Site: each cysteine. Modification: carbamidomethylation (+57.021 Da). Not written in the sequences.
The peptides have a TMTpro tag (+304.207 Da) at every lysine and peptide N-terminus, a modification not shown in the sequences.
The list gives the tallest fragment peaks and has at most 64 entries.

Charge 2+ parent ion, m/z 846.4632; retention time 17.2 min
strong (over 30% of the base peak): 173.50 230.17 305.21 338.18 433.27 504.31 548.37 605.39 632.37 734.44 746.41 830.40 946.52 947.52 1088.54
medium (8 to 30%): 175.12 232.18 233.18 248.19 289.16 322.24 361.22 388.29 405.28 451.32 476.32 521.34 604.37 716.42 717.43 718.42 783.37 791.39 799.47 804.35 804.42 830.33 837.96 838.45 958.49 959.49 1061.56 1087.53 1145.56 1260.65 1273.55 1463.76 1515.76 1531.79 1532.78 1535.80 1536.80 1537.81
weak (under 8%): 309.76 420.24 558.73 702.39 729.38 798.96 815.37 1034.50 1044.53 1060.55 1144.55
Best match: QAQNPDEGPK, probability 0.99
Modifications: only the fixed ones
Chemical formula: C60[13C]14H120N16[15N]4O24
Calculated monoisotopic mass: 1690.9135 Da
Share of listed intensity explained: 51%
Bonds covered: 8 of 9
From protein: Adaptin ear-binding coat-associated protein 2 (Necap2, Q6P756)
Residues: 138-147
Organism: Rattus norvegicus
Neutral mass: 1690.912 Da
Fragment matches:
tag ion	305.21
a1	405.28
b1	433.27
y1	451.32
a2	476.32
b2	504.31
y2	548.37
a3	604.37
y3	605.39
b3	632.37
y4-H2O	716.42
a4	718.42
b4-NH3	729.38
y4	734.44
b4	746.41
y6	946.52
y6 isotope	947.52
b6	958.49
b7	1087.53
b8	1144.55

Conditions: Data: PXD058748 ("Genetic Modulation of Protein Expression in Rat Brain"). The biological source of the sample is Rattus norvegicus. The peptides result from digestion with trypsin. For these measurements the instrument was Orbitrap Fusion and fragmentation was done by HCD.